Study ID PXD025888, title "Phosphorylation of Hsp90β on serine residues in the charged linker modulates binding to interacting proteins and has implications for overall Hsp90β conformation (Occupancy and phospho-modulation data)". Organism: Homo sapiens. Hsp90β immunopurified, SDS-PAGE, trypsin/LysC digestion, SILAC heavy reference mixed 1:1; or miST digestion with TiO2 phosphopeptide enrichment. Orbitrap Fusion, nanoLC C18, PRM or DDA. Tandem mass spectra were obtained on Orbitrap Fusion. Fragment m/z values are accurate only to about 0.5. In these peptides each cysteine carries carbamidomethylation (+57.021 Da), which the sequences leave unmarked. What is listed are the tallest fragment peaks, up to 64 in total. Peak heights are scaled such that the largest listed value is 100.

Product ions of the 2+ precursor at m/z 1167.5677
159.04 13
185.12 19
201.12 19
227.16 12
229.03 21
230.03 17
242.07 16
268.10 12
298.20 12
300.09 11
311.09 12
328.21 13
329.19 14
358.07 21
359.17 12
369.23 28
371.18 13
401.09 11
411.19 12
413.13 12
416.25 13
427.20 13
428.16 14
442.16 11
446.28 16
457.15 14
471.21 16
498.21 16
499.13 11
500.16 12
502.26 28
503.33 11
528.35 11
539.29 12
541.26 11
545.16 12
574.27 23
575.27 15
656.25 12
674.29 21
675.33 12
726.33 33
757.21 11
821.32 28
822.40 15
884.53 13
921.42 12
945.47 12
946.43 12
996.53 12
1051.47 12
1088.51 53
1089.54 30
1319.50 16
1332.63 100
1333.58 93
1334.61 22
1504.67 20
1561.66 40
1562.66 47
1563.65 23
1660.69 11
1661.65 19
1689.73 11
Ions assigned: y(1) 185.12; y(2) 242.07; y(4) 502.26; y(7) 821.32; y(10) 1088.51; y(12) 1332.63; y(14) 1504.67; y(15) 1561.66; y(18)++ 945.47; b(2) 229.03; b(3) 358.07; b(4)-H2O 427.20; a(2) 201.12; a(17) 1689.73; b(6)-H2O or y(6)-H2O 656.25; y(6) or b(6) 674.29; b(16) or y(16) 1660.69; y(4) 13C 503.33; y(7) 13C 822.40; y(10) 13C 1089.54; y(12) 13C 1333.58; y(15) 13C 1562.66
Candidates:
1. VEESTQVGGDPFPAVFGDFLGR[Label:13C(6)15N(4)] [0.99]
Mods: a heavy SILAC label on R22; Chemical formula: C99[13C]6H154N22[15N]4O34; Monoisotopic mass: 2333.1203 Da; Precursor error: +0.2 ppm; Matched intensity: 51%; Protein: Filamin-C (FLNC, Q14315); Species: Homo sapiens; Observed mass: 2333.121 Da; Residues whose order the peaks leave open: V1-E2, T5-V7, G9-D10, P11-F12, P13-V15, F16-D18, F19-L20